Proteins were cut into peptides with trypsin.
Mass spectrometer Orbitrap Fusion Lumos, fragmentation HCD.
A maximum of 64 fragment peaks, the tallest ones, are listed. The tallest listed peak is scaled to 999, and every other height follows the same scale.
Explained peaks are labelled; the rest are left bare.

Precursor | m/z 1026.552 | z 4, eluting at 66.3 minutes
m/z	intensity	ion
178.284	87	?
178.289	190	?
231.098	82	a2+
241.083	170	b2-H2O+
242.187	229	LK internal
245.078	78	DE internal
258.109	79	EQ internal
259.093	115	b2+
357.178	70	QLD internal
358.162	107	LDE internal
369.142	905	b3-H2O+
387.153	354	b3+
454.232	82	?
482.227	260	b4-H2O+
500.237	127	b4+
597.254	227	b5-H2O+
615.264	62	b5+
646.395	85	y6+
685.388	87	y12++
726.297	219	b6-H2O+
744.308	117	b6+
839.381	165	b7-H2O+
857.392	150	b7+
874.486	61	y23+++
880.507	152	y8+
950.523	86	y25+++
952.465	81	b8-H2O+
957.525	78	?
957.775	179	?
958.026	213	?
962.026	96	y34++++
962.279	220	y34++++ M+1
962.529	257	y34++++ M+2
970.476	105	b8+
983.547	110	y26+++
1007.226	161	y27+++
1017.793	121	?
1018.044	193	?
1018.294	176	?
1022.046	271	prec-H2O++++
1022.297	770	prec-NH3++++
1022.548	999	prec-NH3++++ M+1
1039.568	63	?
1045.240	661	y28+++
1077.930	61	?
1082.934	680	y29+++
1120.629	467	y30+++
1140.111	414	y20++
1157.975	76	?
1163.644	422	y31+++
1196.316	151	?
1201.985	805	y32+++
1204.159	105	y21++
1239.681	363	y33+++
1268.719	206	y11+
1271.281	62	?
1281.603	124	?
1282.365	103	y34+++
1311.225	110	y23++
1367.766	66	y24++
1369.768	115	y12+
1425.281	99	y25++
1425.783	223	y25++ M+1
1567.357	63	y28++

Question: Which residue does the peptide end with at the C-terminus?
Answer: K, lysine.

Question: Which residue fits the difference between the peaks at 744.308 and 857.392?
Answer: It works out to 113.084, which fits leucine or isoleucine (L/I) (residue mass 113.084).

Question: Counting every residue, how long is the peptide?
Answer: Length: 36 residues.

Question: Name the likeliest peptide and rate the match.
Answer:
1. EEQLDELLNAVDITLKPEQIAELETPYKPHPVVGFK (confidence 99%)